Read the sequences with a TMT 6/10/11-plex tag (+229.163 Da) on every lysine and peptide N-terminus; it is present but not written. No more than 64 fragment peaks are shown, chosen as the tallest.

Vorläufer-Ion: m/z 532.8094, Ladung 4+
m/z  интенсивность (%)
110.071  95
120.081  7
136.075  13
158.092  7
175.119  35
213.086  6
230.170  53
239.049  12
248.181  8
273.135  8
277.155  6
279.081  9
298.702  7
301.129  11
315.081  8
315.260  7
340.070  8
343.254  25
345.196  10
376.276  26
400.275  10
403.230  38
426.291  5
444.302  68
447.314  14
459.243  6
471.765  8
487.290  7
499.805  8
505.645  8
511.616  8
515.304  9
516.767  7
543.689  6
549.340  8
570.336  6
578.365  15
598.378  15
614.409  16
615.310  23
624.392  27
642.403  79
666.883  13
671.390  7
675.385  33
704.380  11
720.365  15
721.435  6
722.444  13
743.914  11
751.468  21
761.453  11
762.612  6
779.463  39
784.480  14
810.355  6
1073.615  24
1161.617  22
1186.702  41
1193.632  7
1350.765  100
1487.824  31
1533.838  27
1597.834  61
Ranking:
1. LTPTHYLTKPDVER, probability 99%
PTMs: only the fixed ones | Molecular formula: C91[13C]8H160N22[15N]2O27 | Error: -0.4 ppm | Explained intensity: 56% | Bond coverage: 9 of 13 | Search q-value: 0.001 | Protein match: Dolichyl-diphosphooligosaccharide--protein glycosyltransferase subunit 2 (RPN2, F1PCT7) | Species: Canis lupus | Measured neutral mass: 2127.208 Da | Specificity: one end was not made by the enzyme | Residues the ladder does not order: P3-T4, T8-K9, P10-D11, V12-E13
Annotation: 110.07 (imm. H); 136.08 (imm. Y); 158.09 (y1-17); 175.12 (y1); 213.09 (int PD); 230.17 (whole tag); 273.14 (int HY-28); 277.16 (int YL); 301.13 (int HY); 315.26 (a1); 343.25 (b1); 403.23 (y3); 426.29 (b2-18); 444.30 (b2); 471.77 (b6^2+); 614.41 (a4); 615.31 (y5); 624.39 (b4-18); 642.40 (b4); 671.39 (int TKPD); 675.39 (y9^2+); 743.91 (y10^2+); 751.47 (a5); 761.45 (b5-18); 779.46 (b5); 1073.62 (y7); 1186.70 (y8)

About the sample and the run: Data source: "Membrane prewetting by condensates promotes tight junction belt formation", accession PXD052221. This sample is of Canis lupus familiaris origin. Recorded for this sample: strain: MDCK-II. Proteolysis was carried out with trypsin. Source instrument: Orbitrap Fusion Lumos.